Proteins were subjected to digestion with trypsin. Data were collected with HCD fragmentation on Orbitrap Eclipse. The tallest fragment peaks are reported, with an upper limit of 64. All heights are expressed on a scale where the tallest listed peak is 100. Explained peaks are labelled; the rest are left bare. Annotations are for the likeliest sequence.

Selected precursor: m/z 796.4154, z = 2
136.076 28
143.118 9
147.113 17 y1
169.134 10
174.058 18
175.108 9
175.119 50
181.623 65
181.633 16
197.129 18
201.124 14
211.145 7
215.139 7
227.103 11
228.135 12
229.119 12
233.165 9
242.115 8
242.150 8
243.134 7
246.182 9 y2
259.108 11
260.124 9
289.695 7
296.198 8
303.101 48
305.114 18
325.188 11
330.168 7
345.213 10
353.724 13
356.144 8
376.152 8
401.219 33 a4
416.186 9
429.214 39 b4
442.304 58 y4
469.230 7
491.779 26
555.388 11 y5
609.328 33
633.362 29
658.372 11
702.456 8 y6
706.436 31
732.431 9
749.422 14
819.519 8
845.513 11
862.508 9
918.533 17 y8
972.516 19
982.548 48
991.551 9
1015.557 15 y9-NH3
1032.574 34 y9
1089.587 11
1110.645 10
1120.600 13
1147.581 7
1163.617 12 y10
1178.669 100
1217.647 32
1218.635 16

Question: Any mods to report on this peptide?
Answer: Modified: yes (cyclisation to pyroglutamate on the N-terminus).

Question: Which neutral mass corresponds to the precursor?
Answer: The neutral mass is 1590.816 Da, from (m/z − 1.00728) × 2.

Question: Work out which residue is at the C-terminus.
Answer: Lysine (K).

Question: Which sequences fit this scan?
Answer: (-17.03)-QGLFMNSEFLPVVK (confident, 99%)

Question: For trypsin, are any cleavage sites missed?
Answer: No, none.

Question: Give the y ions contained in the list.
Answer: y1, y2, y4, y5, y6, y8, y9 and y10.

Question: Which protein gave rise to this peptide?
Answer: Anaphase-promoting complex subunit 1 (Anapc1, A0A8C2N0R8), residues 1836 to 1849 (shared; other genes: 1).